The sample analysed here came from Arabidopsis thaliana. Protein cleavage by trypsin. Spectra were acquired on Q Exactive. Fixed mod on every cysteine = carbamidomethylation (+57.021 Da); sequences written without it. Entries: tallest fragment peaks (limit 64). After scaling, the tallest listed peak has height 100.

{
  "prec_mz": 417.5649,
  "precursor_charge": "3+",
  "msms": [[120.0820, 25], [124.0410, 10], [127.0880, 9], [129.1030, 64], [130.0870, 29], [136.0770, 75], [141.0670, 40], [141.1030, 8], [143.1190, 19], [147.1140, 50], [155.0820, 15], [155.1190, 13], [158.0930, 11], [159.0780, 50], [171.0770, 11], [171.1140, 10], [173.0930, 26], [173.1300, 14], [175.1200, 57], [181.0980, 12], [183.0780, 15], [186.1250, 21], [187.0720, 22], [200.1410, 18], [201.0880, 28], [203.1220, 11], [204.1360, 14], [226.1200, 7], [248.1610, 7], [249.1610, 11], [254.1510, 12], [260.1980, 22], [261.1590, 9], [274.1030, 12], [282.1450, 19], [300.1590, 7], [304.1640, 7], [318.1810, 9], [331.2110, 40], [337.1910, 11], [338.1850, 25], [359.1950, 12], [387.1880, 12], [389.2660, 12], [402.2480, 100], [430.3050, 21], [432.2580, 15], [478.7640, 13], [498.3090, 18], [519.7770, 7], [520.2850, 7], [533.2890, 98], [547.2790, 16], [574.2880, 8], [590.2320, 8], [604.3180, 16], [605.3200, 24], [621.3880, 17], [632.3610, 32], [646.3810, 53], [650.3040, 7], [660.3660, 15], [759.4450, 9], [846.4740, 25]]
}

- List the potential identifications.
  IYQSVIDKER
Confidence: 85%
Other candidates: IYQSVLDKER (10%)

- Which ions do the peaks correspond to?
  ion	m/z
Y immonium	136.0770
y1-NH3	158.0930
y1	175.1200
a2	249.1610
y2	304.1640
y3	432.2580
y8-H2O++	478.7640
y4	547.2790
b5-NH3	574.2880
y5	660.3660
y6	759.4450
y7	846.4740

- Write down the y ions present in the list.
  y1, y2, y3, y4, y5, y6 and y7.

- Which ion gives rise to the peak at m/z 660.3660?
  The ion y5 accounts for m/z 660.3660: the last 5 residues (IDKER), charge 1+.

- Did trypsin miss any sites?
  The missed-cleavage count is 1, with no cut after K8.

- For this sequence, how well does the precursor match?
  The m/z calculates to 417.5628, so the error is +5.0 ppm.